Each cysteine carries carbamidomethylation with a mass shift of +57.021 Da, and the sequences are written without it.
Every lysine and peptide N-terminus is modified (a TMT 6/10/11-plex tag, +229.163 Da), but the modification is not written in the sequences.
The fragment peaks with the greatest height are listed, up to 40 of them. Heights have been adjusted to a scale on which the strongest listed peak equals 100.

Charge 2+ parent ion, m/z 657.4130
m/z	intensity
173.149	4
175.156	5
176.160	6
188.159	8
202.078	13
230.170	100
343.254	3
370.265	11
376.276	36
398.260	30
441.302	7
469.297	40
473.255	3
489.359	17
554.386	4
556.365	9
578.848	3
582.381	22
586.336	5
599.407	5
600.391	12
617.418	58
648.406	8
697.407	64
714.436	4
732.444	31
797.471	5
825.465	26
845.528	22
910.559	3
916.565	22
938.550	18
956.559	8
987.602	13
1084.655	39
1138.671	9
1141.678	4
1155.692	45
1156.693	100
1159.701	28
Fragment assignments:
376.28 → y1 +K
489.36 → y2 +L
617.42 → y3 +Q
732.44 → y4 +D
845.53 → y5 +I
916.57 → y6 +A
987.60 → y7 +A
398.26 → b2 +PA
469.30 → b3 +A
582.38 → b4 +I
697.41 → b5 +D
825.47 → b6 +Q
938.55 → b7 +L
599.41 → y3-18
600.39 → y3-17
714.44 → y4-18
370.27 → a2
441.30 → a3
554.39 → a4
797.47 → a6
910.56 → a7
648.41 → p-18^2
230.17 → tag ion
Possible sequences:
  PAAIDQLK - 99%
Calculated monoisotopic mass: 1312.8120 Da
Error: -0.4 ppm
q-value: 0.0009
Stretches of unproven order: none

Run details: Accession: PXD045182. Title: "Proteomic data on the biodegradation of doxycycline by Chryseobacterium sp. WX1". Material from Chryseobacterium sp. P567 was analysed. Conditions of this sample: strain: WX1; material: cells; time: 24 h; medium: doxycycline degradation medium. Enzymatic digestion was performed using trypsin. The instrument was Orbitrap Exploris 480, and the fragmentation method was HCD.